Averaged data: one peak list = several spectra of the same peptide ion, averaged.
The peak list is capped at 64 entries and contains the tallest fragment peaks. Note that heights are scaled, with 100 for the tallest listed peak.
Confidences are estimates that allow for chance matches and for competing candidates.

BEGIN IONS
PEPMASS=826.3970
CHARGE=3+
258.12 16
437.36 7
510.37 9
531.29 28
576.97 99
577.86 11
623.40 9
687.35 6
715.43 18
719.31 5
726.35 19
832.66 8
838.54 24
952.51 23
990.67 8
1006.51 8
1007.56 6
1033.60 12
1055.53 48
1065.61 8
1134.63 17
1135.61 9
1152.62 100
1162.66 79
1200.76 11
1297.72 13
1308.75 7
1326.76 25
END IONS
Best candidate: PLIISHNGASGDYPGC[Carbamidomethyl]TDLAYQK, 0.90
Modifications: carbamidomethylation on C16 | Elemental formula: C108H165N29O36S | Monoisotopic mass: 2476.1693 Da | Intensity explained: 64% | Residues the ladder does not order: P1-I4, S5-G8, A9-S10, G11-D12, G15-C16, T17-K23
Fragment ions:
838.54	y7
1055.53	y9
1152.62	y10
576.97	y10++
437.36	b4
832.66	b8
990.67	b10
1162.66	b12
258.12	y2-NH3
1308.75	b13-NH3
1297.72	a13 or y11-H2O

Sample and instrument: This sample is of Zea mays origin. Fragmentation = HCD. Low-resolution MS/MS; allow 0.5 m/z on fragment masses.